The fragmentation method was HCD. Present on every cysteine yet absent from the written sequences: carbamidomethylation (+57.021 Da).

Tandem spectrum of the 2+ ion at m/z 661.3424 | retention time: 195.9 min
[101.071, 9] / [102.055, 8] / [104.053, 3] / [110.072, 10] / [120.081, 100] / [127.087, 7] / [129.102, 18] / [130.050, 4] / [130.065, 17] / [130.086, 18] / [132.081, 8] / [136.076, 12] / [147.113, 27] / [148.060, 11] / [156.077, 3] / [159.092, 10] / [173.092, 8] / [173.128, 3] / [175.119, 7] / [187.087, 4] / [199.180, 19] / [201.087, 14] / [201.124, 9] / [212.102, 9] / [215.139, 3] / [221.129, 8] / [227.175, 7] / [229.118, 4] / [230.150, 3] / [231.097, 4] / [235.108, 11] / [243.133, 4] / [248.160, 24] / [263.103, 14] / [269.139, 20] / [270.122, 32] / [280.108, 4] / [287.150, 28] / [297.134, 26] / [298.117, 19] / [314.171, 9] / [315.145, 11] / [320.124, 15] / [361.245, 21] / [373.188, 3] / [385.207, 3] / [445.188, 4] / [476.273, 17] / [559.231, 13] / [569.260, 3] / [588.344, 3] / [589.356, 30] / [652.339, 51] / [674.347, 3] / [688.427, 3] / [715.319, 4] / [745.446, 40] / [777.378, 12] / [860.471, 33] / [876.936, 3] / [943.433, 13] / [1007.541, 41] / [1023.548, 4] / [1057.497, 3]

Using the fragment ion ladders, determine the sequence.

Charge 2+ and m/z 661.3424 put the neutral mass of the precursor at 1320.670 Da.

From the C-terminus, the y series, with water plus one proton (19.018) as its origin:
y1 147.113: +128.095 = K
y2 248.160: +101.047 = T
y3 361.245: +113.085 = L/I
y4 476.273: +115.028 = D
y5 589.356: +113.083 = L/I
y6 688.427: +99.071 = V
y7 745.446: +57.019 = G
y8 860.471: +115.025 = D
y9 1007.541: +147.070 = F
Between the last y ion and the whole peptide (MH+): 314.14 = perhaps Q + W (order unknown)

Sequence with mass gaps: [314.14]FDGVLDLTK. Mass does not tell L from I, so L stands for either.

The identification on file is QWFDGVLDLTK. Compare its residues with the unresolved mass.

314.14 = QW (calculated 314.138)
Its calculated mass is 1320.671 Da, and the precursor gives 1320.670.

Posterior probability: 99%
Ions assigned: a1 (101.071) | immonium F (120.081) | y1-H2O (129.102) | y1-NH3 (130.086) | y1 (147.113) | immonium W (159.092) | internal LD-CO (201.124) | internal LT (215.139) | internal LD (229.118) | y2-H2O (230.150) | internal FD-CO (235.108) | y2 (248.160) | internal FD (263.103) | a2 (287.150) | b2-H2O (297.134) | b2-NH3 (298.117) | b2 (315.145) | internal FDG (320.124) | y3 (361.245) | internal DGVL (385.207) | b3-NH3 (445.188) | y4 (476.273) | b4-H2O (559.231) | y5 (589.356) | p-H2O 2+ (652.339) | y6 (688.427) | b6-H2O (715.319) | y7 (745.446) | y8 (860.471) | b8-H2O (943.433) | y9 (1007.541) | b9-NH3 (1057.497)